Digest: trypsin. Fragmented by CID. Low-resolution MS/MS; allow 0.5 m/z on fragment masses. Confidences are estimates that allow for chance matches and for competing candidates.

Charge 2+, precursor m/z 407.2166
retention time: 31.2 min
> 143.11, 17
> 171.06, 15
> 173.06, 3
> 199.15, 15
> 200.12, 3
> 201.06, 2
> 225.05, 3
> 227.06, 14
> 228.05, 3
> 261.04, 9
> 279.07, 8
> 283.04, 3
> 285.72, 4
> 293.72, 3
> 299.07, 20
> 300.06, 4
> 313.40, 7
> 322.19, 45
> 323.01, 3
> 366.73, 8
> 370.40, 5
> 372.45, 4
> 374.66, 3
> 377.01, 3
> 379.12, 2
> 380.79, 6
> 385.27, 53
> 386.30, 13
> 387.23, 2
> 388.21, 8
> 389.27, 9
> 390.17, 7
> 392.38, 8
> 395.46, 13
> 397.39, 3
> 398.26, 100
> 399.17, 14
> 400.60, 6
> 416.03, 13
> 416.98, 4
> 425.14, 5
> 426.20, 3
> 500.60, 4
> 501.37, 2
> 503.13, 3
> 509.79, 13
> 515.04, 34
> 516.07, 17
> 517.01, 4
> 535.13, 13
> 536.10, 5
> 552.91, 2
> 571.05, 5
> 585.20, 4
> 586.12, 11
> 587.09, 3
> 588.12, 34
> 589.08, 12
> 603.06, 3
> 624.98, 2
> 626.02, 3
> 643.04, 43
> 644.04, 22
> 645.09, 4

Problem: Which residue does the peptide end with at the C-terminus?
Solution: Y, that is, tyrosine.

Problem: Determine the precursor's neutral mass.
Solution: Multiplying (m/z − 1.00728) by 2 gives a neutral mass of 812.419 Da.

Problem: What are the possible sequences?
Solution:
- GLQVHPY, 0.98

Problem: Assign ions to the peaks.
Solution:
- y2 +PY, 279.07
- y3 +H, 416.03
- y4 +V, 515.04
- y5 +Q, 643.04
- y5 2+, 322.19
- b2 +GL, 171.06
- b3 +Q, 299.07
- b5 +VH, 535.13
- y2-H2O, 261.04
- a2, 143.11
- prec-H2O 2+, 398.26
- y3 iso1, 416.98
- b5 iso1, 536.10
- y5 iso1, 644.04